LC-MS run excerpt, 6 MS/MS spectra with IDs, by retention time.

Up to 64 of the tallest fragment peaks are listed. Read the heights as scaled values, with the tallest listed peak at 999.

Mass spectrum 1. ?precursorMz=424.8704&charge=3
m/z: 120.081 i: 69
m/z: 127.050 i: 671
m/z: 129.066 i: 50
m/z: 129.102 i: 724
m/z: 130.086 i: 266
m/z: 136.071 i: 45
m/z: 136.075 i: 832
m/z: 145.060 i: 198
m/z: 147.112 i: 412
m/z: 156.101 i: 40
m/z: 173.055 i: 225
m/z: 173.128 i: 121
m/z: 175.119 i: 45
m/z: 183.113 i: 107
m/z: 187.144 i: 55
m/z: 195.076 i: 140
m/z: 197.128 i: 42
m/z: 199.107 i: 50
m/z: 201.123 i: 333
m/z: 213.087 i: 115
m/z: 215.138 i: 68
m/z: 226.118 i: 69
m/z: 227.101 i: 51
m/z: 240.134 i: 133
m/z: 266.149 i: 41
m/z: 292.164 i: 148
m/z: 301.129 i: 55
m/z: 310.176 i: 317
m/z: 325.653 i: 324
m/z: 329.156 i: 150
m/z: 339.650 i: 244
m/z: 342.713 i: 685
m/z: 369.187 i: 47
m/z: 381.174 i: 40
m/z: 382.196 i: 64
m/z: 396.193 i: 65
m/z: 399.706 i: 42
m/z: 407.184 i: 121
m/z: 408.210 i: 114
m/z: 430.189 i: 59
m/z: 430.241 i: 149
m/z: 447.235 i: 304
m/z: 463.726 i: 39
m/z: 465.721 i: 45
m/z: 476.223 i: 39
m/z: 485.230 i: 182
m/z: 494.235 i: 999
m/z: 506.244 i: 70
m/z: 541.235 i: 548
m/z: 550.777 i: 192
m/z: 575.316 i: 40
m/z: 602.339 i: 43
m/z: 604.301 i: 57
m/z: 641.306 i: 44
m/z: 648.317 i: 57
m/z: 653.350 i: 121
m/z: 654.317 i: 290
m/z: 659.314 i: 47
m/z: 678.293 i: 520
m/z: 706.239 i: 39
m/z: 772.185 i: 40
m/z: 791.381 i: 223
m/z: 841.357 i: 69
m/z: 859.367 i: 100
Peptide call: GDIGDRPDHYK
Estimated confidence: 99%
Alternatives: n/a
Share of listed intensity explained: 46%
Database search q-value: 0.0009
Protein match: Alpha-1,2-mannosyltransferase MNN2 (MNN2, P38069)
Position in protein: 113-123
Taxon: Saccharomyces cerevisiae
Identified fragments: 147.112 (y1+), 310.176 (y2+), 447.235 (y3+), 659.314 (y5+), 408.210 (y6++), 465.721 (y7++), 494.235 (y8++), 550.777 (y9++), 173.055 (b2+), 129.102 (y1-H2O+), 130.086 (y1-NH3+), 292.164 (y2-H2O+), 641.306 (y5-H2O+), 485.230 (y8-H2O++), 145.060 (a2+), 329.156 (internal GDR), 369.187 (internal DRP), 506.244 (internal RPDH), 136.075 (Y immonium)

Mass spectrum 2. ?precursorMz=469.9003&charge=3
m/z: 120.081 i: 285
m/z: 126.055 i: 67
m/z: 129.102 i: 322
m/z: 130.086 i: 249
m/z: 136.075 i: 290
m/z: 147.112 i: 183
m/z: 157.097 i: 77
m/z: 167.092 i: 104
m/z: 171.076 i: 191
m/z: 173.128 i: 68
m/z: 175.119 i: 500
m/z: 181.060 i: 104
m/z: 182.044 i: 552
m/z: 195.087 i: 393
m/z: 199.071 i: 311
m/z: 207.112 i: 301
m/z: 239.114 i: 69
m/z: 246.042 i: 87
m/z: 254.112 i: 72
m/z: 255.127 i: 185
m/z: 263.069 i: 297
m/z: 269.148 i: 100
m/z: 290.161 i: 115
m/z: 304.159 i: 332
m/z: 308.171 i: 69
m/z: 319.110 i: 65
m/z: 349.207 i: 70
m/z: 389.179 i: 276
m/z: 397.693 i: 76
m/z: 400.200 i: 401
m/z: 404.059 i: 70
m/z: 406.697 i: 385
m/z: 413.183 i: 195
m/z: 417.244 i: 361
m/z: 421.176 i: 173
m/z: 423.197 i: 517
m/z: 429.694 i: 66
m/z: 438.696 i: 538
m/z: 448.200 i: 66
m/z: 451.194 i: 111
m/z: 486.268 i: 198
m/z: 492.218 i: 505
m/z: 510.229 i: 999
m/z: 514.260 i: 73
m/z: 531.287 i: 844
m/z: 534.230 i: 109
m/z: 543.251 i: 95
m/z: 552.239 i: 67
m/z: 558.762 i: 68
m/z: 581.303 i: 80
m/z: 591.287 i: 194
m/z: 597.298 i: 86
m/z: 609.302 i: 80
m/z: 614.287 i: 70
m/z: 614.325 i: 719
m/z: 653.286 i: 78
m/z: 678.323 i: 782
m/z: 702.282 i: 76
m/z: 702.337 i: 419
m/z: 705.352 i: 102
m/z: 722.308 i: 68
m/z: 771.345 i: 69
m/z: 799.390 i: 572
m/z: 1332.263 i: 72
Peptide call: HGLDSVPSEHTTK
Estimated confidence: 99%
Alternatives: n/a
Share of listed intensity explained: 38%
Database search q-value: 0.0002
Protein match: Altered inheritance of mitochondria protein 3 (AIM3, P38266)
Position in protein: 526-538
Taxon: Saccharomyces cerevisiae
Identified fragments: 147.112 (y1+), 349.207 (y3+), 486.268 (y4+), 702.337 (y6+), 799.390 (y7+), 400.200 (y7++), 195.087 (b2+), 308.171 (b3+), 423.197 (b4+), 510.229 (b5+), 609.302 (b6+), 129.102 (y1-H2O+), 130.086 (y1-NH3+), 597.298 (y5-H2O+), 290.161 (b3-H2O+), 492.218 (b5-H2O+), 591.287 (b6-H2O+), 167.092 (a2+), 581.303 (a6+), 451.194 (internal PSEH), 552.239 (internal PSEHT), 653.286 (internal PSEHTT)

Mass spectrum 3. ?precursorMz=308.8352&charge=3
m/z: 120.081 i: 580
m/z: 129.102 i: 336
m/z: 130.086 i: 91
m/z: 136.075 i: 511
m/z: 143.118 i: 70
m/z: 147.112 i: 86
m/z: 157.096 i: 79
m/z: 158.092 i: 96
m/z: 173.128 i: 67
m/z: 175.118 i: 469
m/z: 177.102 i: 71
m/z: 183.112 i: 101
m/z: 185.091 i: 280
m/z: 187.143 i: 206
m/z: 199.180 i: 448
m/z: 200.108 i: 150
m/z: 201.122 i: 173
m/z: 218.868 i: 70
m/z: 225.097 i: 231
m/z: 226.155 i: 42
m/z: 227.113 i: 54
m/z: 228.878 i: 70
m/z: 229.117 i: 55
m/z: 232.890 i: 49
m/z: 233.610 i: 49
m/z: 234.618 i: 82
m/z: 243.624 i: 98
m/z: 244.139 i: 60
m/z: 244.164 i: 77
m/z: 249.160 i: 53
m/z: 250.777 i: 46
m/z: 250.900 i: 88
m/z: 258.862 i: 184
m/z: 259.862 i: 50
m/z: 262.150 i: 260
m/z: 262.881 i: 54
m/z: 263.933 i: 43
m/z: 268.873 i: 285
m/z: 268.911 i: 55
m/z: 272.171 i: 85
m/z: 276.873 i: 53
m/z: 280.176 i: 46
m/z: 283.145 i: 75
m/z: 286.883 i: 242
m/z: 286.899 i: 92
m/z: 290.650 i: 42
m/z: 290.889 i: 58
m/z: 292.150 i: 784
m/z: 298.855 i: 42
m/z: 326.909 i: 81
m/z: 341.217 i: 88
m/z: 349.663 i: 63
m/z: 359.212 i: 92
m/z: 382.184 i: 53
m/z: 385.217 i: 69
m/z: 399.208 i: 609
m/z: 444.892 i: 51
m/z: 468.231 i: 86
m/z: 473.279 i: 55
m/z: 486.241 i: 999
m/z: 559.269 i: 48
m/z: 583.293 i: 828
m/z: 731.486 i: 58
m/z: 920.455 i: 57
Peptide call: LIDPSHSR
Estimated confidence: 99%
Alternatives: n/a
Share of listed intensity explained: 56%
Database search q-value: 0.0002
Protein match: Protein SIP5 (SIP5, P40210)
Position in protein: 422-429
Taxon: Saccharomyces cerevisiae
Identified fragments: 175.118 (y1+), 262.150 (y2+), 399.208 (y3+), 200.108 (y3++), 486.241 (y4+), 243.624 (y4++), 583.293 (y5+), 292.150 (y5++), 349.663 (y6++), 158.092 (y1-NH3+), 244.139 (y2-H2O+), 382.184 (y3-NH3+), 468.231 (y4-H2O+), 234.618 (y4-H2O++), 283.145 (y5-H2O++), 199.180 (a2+), 157.096 (internal PS-CO), 185.091 (internal PS), 201.122 (internal ID-CO), 225.097 (internal SH), 229.117 (internal ID)

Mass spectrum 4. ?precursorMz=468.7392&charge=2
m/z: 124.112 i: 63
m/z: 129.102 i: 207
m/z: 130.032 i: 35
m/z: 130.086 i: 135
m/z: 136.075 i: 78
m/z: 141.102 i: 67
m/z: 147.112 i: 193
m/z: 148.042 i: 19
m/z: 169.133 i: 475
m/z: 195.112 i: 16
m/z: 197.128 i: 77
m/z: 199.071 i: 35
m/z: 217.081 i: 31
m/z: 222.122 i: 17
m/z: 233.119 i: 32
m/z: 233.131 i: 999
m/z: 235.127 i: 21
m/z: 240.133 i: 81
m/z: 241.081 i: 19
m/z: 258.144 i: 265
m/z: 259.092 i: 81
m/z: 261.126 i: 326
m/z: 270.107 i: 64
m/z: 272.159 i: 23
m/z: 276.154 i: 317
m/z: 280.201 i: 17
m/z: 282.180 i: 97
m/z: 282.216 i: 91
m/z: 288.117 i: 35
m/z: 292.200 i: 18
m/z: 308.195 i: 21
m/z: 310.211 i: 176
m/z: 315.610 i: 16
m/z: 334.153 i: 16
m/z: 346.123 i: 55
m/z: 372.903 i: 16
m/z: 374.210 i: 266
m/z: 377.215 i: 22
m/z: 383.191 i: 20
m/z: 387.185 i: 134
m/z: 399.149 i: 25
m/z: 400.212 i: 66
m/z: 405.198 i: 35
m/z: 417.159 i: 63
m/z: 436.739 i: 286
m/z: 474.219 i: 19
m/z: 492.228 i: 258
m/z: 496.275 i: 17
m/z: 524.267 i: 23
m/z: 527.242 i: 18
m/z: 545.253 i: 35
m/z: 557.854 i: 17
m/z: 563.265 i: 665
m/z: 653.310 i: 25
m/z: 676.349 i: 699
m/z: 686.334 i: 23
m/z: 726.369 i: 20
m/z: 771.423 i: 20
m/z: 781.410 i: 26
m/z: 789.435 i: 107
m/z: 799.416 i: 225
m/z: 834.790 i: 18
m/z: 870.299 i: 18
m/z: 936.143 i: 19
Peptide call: M[+15.9949]LIASEEK
Estimated confidence: 99%
Alternatives: n/a
Share of listed intensity explained: 76%
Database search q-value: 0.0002
Protein match: Nucleoporin NUP116/NSP116 (NUP116, Q02630)
Position in protein: 864-871
Taxon: Saccharomyces cerevisiae
Identified fragments: 147.112 (y1+), 276.154 (y2+), 405.198 (y3+), 492.228 (y4+), 563.265 (y5+), 676.349 (y6+), 789.435 (y7+), 261.126 (b2+), 374.210 (b3+), 129.102 (y1-H2O+), 130.086 (y1-NH3+), 258.144 (y2-H2O+), 387.185 (y3-H2O+), 474.219 (y4-H2O+), 545.253 (y5-H2O+), 771.423 (y7-H2O+), 197.128 (b2-CH4SO+), 310.211 (b3-CH4SO+), 726.369 (b7-CH4SO+), 233.131 (a2+), 436.739 (precursor-CH4SO++), 199.071 (internal SE-H2O), 217.081 (internal SE), 241.081 (internal EE-H2O), 259.092 (internal EE), 270.107 (internal ASE-H2O), 272.159 (internal IAS), 288.117 (internal ASE), 346.123 (internal SEE), 417.159 (internal ASEE)

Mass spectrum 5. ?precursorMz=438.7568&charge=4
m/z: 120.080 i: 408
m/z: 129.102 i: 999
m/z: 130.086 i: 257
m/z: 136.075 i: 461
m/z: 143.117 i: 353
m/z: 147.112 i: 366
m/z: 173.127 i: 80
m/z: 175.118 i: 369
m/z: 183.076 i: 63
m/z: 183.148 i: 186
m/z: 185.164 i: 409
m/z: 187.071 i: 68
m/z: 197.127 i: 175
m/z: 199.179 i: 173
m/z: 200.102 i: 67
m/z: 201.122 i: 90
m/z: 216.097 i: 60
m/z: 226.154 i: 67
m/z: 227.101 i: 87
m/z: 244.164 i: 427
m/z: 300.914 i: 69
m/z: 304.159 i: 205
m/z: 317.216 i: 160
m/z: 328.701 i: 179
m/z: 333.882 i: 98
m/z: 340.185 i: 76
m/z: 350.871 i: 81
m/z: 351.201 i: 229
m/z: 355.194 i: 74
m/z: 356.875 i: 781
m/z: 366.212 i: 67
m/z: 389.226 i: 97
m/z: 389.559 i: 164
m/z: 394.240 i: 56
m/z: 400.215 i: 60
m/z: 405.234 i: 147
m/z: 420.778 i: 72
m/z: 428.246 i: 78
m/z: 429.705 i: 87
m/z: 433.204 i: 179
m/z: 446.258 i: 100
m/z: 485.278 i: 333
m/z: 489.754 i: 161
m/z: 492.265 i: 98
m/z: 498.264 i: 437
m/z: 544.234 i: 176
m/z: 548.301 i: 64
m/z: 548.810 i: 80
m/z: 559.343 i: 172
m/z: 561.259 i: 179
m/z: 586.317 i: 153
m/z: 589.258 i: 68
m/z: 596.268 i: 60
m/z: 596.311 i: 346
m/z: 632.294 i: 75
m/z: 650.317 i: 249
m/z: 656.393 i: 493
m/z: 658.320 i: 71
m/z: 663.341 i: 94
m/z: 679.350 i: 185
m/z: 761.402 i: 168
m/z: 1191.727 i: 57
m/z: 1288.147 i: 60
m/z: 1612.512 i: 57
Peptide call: TRKPEKNELPLEGLK
Estimated confidence: 90%
Alternatives: n/a
Share of listed intensity explained: 25%
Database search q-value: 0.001
Protein match: 1-phosphatidylinositol 3-phosphate 5-kinase FAB1 (FAB1, P34756)
Position in protein: 1520-1534
Taxon: Saccharomyces cerevisiae
Identified fragments: 147.112 (y1+), 317.216 (y3+), 446.258 (y4+), 559.343 (y5+), 656.393 (y6+), 328.701 (y6++), 492.265 (b8++), 548.810 (b9++), 129.102 (y1-H2O+), 130.086 (y1-NH3+), 428.246 (y4-H2O+)

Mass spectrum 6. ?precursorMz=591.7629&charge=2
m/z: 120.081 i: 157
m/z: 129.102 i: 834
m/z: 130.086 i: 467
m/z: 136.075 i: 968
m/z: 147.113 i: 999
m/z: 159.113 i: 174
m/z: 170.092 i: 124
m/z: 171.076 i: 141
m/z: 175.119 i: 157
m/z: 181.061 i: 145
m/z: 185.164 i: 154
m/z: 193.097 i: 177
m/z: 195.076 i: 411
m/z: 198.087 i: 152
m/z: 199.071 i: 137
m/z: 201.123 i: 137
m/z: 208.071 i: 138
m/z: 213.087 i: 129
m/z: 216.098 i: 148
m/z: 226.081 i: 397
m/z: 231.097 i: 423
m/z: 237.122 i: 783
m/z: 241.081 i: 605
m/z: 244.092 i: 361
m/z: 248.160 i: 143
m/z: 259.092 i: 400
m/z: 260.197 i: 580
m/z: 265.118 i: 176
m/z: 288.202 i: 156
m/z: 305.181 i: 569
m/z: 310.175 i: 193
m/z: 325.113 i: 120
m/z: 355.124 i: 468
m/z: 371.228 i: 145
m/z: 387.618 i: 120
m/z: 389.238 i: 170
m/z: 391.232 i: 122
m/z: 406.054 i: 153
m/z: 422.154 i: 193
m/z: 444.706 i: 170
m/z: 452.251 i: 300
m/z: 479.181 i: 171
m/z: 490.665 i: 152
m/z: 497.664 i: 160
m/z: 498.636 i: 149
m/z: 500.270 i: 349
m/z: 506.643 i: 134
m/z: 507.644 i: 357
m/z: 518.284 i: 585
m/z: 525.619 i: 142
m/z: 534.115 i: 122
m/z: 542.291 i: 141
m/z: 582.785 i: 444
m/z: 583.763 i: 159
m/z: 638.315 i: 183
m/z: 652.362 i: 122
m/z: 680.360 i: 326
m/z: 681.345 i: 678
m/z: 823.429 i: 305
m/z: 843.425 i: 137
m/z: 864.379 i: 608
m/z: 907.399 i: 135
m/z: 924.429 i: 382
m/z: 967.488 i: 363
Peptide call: EENEYEELK
Estimated confidence: 99%
Alternatives: n/a
Share of listed intensity explained: 45%
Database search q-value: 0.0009
Protein match: Guanine-nucleotide exchange factor YEL1 (YEL1, P34225)
Position in protein: 234-242
Taxon: Saccharomyces cerevisiae
Identified fragments: 147.113 (y1+), 260.197 (y2+), 389.238 (y3+), 518.284 (y4+), 681.345 (y5+), 924.429 (y7+), 259.092 (b2+), 129.102 (y1-H2O+), 130.086 (y1-NH3+), 371.228 (y3-H2O+), 500.270 (y4-H2O+), 907.399 (y7-NH3+), 241.081 (b2-H2O+), 355.124 (b3-H2O+), 231.097 (a2+), 422.154 (internal EYE), 136.075 (Y immonium)

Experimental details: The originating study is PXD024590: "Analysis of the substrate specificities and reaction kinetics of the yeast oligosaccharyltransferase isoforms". The sample was sourced from Saccharomyces cerevisiae. Immunopurified OST complexes (Ost4-1D4 tag) digested by FASP with trypsin; for site occupancy, peptides deglycosylated with EndoH; C18 ZipTip desalting; nanoLC C18 on Q Exactive, HCD data-dependent MS/MS (400–2000 m/z for occupancy, 800–2000 m/z for glycoprofiling). Sample details: strain: BY4742 derivative; material: purified oligosaccharyltransferase complex; genotype: OST3 complex only (ost6 deletion, OST3 overexpression, OST4-1D4 tag); extract: tryptic peptides, EndoH deglycosylated. Digestion protease: trypsin. Acquisition details: instrument Q Exactive, fragmentation HCD.